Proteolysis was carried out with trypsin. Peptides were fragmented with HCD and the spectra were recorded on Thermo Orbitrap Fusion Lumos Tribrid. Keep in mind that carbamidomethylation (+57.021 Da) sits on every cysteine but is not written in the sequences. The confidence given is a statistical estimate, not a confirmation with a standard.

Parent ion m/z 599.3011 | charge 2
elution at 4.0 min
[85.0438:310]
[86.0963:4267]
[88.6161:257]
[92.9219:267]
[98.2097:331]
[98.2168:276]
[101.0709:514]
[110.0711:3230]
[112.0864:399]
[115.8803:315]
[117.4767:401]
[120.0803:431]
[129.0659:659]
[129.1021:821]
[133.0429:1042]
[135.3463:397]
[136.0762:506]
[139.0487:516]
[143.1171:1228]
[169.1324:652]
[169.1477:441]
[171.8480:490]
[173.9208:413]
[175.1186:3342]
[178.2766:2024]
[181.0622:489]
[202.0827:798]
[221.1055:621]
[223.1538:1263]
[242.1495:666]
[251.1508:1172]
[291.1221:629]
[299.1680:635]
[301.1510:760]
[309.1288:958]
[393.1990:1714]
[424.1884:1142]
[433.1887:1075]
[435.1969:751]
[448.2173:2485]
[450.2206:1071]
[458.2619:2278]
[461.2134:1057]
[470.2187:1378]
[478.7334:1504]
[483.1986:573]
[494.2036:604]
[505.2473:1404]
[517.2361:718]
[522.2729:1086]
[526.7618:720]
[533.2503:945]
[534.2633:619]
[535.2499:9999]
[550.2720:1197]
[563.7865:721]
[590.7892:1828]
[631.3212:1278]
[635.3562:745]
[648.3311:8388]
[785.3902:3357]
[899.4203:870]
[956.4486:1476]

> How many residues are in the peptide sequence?
The peptide has 12 residues.

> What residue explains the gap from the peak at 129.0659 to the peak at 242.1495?
A difference of 113.0836 is observed; it matches leucine or isoleucine (L/I), residue mass 113.0841.

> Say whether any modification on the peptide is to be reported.
Modifications to report: none.

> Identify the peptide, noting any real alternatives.
AGLGNHLSGSER
Estimated confidence: 99%
Also possible: none

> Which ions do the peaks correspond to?
86.0963 immonium L/I; 101.0709 a2; 110.0711 immonium H; 112.0864 immonium R-NH3; 129.0659 b2; 175.1186 y1; 223.1538 internal HL-CO; 242.1495 b3; 251.1508 internal HL; 299.1680 b4; 309.1288 internal GNH; 393.1990 y7^2; 448.2173 y4; 450.2206 y8^2; 470.2187 y9-NH3^2; 478.7334 y9^2; 517.2361 y5-H2O; 526.7618 y10-NH3^2; 533.2503 b6-NH3; 535.2499 y5; 550.2720 b6; 563.7865 y11^2; 590.7892 precursor-NH3^2; 648.3311 y6; 785.3902 y7; 899.4203 y8; 956.4486 y9

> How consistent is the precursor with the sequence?
With a calculated m/z of 599.3022, the error comes to -1.8 ppm.

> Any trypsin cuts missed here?
No, none.

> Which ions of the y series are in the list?
y1, y4, y5, y6, y7, y8, y9 and y11.